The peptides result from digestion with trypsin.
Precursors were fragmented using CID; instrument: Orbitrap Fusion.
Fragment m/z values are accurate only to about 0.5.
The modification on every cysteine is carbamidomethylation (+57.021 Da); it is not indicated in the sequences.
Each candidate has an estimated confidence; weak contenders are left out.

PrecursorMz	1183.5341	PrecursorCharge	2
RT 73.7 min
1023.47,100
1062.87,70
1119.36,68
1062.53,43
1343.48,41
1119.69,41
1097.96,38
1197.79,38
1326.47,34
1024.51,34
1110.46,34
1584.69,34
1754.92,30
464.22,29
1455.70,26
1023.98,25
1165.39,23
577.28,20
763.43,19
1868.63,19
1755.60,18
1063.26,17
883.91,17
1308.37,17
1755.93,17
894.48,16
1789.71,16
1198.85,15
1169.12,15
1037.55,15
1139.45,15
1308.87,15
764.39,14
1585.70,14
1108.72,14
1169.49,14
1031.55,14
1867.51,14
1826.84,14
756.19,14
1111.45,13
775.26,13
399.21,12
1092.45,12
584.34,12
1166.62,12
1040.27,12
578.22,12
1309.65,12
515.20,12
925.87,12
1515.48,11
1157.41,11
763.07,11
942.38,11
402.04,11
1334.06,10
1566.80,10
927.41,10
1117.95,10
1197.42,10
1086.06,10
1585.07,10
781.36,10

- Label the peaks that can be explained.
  {"464.22": "y4", "577.28": "y5", "763.43": "y7", "1023.47": "y9", "1110.46": "y10", "1197.79": "y11", "1326.47": "y12", "1455.70": "y13", "1584.69": "y14", "1754.92": "y16", "1062.87": "y20++", "1097.96": "y21++", "1040.27": "b11", "1169.49": "b12", "1343.48": "b14", "1789.71": "b18", "1092.45": "y10-H2O", "894.48": "b10-NH3", "399.21": "a5", "584.34": "a7", "1111.45": "y10 isotope", "1198.85": "y11 isotope"}

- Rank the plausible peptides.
  GNAPSNAGLEEESSPYGELSTTR [confident, 99%]

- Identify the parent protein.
  non-specific serine/threonine protein kinase (AB1Y20_015819, A0AB34K1A5), residues 410 to 432.